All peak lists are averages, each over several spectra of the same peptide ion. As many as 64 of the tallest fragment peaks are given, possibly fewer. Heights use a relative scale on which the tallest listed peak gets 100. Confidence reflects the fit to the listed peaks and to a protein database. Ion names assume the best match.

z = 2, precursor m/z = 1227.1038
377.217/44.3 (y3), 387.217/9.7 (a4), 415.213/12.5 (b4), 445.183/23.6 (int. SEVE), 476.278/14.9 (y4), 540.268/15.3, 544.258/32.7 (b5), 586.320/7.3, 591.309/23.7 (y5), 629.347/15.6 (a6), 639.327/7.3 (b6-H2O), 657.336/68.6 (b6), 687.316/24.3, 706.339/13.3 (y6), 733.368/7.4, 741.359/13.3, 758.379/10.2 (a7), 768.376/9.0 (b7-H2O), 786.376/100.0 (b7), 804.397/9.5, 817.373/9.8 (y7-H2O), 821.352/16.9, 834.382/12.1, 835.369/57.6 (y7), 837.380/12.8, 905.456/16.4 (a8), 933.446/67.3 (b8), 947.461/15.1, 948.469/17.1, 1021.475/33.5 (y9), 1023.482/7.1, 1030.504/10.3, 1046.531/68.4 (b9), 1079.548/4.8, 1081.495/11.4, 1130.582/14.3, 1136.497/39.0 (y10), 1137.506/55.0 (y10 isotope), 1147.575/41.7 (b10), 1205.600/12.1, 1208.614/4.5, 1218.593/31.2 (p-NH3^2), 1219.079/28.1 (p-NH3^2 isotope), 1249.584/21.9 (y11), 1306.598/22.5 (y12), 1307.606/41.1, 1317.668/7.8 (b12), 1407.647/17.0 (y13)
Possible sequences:
- VSEVELEFLTGIDSVEDDVVMK (confidence 70%)
- VSEVELEFLTGIN[+0.9840]SVEDDVVMK (confidence 20%)

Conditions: The material is from Zea mays. Fragmentation | CID.